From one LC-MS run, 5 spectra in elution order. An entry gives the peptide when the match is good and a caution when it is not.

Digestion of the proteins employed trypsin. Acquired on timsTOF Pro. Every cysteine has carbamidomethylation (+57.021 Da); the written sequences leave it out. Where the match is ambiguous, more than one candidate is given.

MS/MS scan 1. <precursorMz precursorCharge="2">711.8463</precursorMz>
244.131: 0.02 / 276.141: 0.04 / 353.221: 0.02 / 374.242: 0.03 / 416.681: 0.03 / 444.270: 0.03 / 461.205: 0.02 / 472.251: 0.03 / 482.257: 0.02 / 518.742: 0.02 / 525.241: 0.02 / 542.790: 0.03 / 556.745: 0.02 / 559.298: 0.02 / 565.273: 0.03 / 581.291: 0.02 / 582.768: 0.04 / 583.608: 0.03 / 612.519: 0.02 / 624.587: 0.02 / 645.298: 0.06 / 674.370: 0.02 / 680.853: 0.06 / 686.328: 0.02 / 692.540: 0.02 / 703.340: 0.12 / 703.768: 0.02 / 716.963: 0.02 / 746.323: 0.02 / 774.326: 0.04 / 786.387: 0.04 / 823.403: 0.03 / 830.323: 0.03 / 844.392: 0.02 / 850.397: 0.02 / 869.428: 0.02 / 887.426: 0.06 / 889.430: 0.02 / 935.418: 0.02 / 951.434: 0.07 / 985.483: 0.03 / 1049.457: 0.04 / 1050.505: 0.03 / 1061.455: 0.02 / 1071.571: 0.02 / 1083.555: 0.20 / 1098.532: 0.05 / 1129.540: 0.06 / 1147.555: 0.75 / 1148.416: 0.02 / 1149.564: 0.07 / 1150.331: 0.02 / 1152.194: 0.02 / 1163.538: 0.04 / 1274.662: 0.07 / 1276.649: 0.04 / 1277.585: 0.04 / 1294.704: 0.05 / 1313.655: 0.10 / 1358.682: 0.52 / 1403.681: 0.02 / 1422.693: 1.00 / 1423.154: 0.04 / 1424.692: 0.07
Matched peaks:
mz,ion
374.242,y_3 +INK
850.397,y_7
951.434,y_8 +T
1050.505,y_9 +V
1147.555,y_10 +P
276.141,b_2 +M[Oxidation]K
472.251,b_4 +PV
1049.457,b_9
525.241,b_9^2
244.131,y_2-NH3
1083.555,y_10-CH4SO
1129.540,y_10-H2O
565.273,y_10-H2O^2
416.681,b_7-NH3^2
703.340,prec-NH3^2
1422.693,prec
461.205,int M[Oxidation]AEI
Top candidate: M[Oxidation]KPVTEM[Oxidation]AEINK (90%)
Monoisotopic mass: 1421.6894 Da
Order not fixed by the main ion series: M1-K2, E6-E9, I10-K12

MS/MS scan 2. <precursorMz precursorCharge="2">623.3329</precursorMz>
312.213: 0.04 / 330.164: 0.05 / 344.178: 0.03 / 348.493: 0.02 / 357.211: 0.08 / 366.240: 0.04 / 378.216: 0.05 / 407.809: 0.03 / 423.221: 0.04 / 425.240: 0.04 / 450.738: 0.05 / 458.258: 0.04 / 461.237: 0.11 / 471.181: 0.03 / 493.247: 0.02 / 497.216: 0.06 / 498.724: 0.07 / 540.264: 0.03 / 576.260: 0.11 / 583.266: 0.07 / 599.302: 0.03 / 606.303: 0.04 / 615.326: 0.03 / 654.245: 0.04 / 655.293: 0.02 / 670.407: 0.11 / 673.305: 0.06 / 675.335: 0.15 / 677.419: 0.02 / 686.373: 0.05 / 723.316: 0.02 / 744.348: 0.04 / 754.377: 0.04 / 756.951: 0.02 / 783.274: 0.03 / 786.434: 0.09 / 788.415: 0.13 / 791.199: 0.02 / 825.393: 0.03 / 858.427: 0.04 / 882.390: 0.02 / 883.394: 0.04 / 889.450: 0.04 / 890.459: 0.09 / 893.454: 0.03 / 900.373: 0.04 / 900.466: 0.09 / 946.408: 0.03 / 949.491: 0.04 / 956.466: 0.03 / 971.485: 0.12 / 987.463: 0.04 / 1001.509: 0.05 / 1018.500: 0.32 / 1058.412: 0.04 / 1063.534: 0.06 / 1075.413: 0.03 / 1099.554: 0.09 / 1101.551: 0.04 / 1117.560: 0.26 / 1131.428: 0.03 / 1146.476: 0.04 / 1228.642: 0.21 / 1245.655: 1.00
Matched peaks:
mz,ion
461.237,y_5
889.450,y_10
1018.500,y_11 +E
1117.560,y_12 +V
357.211,b_3 +KVE
971.485,b_10
1099.554,b_12 +AG
1245.655,prec
Top candidate: KVENGISGGEAGK (45%)

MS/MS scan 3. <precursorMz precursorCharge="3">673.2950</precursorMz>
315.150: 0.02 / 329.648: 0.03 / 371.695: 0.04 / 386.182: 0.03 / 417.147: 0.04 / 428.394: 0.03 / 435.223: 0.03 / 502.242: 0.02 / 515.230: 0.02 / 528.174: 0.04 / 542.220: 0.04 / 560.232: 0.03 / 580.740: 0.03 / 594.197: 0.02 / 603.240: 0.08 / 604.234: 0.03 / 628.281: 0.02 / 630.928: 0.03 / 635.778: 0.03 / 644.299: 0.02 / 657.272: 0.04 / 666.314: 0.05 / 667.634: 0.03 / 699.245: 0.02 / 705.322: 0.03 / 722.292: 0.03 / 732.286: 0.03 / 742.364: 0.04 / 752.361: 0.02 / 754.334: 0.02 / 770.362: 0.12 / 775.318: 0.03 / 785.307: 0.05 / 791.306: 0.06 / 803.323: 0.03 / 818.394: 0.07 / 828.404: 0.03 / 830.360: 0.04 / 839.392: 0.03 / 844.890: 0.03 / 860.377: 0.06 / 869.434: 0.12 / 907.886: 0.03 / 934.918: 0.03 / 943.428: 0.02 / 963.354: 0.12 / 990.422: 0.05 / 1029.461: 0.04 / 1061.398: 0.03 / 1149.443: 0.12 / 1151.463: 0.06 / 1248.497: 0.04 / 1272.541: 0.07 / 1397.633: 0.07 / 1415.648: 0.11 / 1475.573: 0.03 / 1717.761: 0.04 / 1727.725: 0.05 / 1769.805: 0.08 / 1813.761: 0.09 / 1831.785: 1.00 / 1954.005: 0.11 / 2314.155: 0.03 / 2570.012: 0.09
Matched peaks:
mz,ion
844.890,y_15^2
770.362,b_13^2
1727.725,b_15 +GM
907.886,b_16^2 +S
705.322,y_7-NH3
667.634,prec-NH3^3
Top candidate: VDDFQQGFDIMRSGMSGK (30%)

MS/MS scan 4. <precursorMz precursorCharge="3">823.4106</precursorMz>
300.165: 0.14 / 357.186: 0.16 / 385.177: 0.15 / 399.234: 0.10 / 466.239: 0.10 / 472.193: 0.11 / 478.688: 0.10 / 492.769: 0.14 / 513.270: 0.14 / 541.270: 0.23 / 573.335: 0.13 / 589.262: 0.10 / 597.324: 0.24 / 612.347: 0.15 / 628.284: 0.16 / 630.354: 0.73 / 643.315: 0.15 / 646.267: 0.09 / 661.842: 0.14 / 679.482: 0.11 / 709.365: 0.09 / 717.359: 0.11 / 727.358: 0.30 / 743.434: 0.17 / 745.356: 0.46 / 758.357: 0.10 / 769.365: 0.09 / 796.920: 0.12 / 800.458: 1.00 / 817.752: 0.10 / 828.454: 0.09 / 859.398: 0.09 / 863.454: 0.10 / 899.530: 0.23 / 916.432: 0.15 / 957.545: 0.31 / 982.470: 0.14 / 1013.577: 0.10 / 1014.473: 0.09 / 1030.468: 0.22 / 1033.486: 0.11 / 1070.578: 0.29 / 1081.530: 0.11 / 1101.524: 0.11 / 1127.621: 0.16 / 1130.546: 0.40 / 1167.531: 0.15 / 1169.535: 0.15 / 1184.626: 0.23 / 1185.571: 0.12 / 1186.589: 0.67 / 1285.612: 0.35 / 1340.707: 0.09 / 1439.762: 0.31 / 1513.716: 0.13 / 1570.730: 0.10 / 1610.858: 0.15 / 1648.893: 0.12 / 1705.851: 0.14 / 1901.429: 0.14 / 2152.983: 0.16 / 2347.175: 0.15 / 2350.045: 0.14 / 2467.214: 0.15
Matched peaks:
mz,ion
863.454,y_15^2
1030.468,b_9
1186.589,b_11 +GV
1285.612,b_12 +V
817.752,prec-NH3^3
Top candidate: EEELLEVGMGVVQMHDRDLLR (35%)

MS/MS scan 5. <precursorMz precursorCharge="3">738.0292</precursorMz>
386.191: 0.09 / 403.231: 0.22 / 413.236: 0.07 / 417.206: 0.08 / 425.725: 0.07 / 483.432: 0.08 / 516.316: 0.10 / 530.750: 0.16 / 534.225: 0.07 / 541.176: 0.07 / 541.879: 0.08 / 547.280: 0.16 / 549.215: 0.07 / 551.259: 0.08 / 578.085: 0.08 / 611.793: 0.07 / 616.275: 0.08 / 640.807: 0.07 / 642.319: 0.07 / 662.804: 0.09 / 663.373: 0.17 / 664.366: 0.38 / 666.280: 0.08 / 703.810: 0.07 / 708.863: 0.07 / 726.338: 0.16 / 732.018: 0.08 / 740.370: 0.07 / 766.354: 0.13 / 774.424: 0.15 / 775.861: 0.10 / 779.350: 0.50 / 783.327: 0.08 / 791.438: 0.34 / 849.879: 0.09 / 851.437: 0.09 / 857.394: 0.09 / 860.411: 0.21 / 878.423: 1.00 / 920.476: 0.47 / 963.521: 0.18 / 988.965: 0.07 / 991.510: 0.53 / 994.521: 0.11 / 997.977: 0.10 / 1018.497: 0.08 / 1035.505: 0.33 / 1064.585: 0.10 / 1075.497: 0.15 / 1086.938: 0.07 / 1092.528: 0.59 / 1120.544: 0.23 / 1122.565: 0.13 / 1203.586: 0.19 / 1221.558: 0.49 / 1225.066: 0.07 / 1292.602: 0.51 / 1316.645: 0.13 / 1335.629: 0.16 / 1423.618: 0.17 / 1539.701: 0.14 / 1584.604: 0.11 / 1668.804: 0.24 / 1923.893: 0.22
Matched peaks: no assignments
Top candidate: no reliable match